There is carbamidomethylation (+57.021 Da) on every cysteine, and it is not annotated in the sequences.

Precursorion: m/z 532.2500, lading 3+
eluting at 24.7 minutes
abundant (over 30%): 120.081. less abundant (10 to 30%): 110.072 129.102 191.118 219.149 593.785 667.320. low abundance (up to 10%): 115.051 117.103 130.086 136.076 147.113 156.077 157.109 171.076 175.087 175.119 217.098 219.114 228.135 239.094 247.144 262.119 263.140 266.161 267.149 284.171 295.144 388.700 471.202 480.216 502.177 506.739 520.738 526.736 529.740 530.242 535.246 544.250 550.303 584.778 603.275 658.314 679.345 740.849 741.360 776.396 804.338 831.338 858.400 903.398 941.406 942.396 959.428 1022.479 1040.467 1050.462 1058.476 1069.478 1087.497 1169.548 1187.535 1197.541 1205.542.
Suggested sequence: [Carbamyl]-AFFVQTCREEHK
Probability correct: 90%
PTMs: carbamylation on the N-terminus | Elemental formula: C69H103N21O21S | Precursor mass error: -4.8 ppm | Intensity explained: 72% | Measured neutral mass: 1593.728 Da
Fragment ions: immonium H (110.072), b(1)+ (115.051), immonium F (120.081), y(1)-H2O+ (129.102), y(1)-NH3+ (130.086), y(1)+ (147.113), FV-CO internal (219.149), VQ internal (228.135), FV internal (247.144), b(2)+ (262.119), y(2)-H2O+ (266.161), y(2)-NH3+ (267.149), y(2)+ (284.171), FF internal (295.144), y(7)++ (480.216), y(8)-H2O++ (535.246), y(8)++ (544.250), y(9)-H2O++ (584.778), y(9)++ (593.785), y(10)-H2O++ (658.314), y(10)++ (667.320), y(11)++ (740.849), y(6)+ (858.400), y(7)-NH3+ (942.396), y(7)+ (959.428), y(8)-H2O+ (1069.478), y(8)+ (1087.497), y(9)-NH3+ (1169.548)

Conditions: Species sampled: Homo sapiens. Experimental condition: material: lung tissue; clinical group: lung squamous cell carcinoma tumor; method: label-free LC-MS/MS, Q Exactive, basic reversed-phase fractionation; fraction: bRPLC fraction 04. Fragmentation mode: HCD.